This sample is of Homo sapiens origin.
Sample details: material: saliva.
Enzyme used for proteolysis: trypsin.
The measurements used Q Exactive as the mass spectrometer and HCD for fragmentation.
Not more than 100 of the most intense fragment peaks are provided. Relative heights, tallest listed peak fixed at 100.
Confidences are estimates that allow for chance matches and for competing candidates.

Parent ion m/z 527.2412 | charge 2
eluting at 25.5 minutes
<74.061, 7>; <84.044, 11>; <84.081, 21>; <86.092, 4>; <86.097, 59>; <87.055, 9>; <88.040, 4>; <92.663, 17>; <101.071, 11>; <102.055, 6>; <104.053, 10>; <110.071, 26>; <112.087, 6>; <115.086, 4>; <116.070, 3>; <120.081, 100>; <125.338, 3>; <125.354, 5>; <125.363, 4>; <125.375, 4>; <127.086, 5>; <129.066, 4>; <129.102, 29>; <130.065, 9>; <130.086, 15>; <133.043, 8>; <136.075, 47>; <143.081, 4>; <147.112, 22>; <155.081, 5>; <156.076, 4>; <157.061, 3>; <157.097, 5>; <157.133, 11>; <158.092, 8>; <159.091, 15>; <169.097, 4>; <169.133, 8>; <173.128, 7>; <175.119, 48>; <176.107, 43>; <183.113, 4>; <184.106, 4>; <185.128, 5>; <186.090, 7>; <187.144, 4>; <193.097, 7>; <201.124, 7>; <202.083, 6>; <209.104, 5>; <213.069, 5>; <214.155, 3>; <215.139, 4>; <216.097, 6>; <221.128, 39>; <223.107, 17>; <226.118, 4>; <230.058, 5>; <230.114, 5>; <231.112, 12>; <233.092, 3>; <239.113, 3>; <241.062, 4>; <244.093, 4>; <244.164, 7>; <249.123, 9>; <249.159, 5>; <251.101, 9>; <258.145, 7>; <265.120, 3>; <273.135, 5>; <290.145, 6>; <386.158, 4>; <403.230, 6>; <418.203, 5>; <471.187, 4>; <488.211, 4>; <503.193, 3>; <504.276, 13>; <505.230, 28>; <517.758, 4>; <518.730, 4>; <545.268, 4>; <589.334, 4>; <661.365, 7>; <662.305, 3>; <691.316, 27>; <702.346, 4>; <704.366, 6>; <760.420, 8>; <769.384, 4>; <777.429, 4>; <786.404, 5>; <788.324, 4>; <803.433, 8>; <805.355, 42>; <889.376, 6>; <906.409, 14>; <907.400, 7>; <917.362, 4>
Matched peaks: y1+ = 175.119, y2+ = 290.145, y3+ = 418.203, y4+ = 505.230, y5+ = 691.316, y6+ = 805.355, y7+ = 906.409, b2+ = 249.123, y1-NH3+ = 158.092, y4-NH3+ = 488.211, y6-NH3+ = 788.324, y7-NH3+ = 889.376, b2-H2O+ = 231.112, a2+ = 221.128, p-NH3++ = 518.730, immonium T = 74.061, immonium Q-NH3 = 84.044, immonium N = 87.055, immonium D = 88.040, immonium Q = 101.071, immonium R-NH3 = 112.087, immonium F = 120.081, immonium W = 159.091
Candidate peptides:
* FTNWSQDR (99%)
Modifications: none
Chemical formula: C46H64N14O15
Monoisotopic mass: 1052.4676 Da
Precursor error: +0.3 ppm
Explained intensity: 39%
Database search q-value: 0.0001
Taxon: Homo sapiens
Order not shown by the fragments: none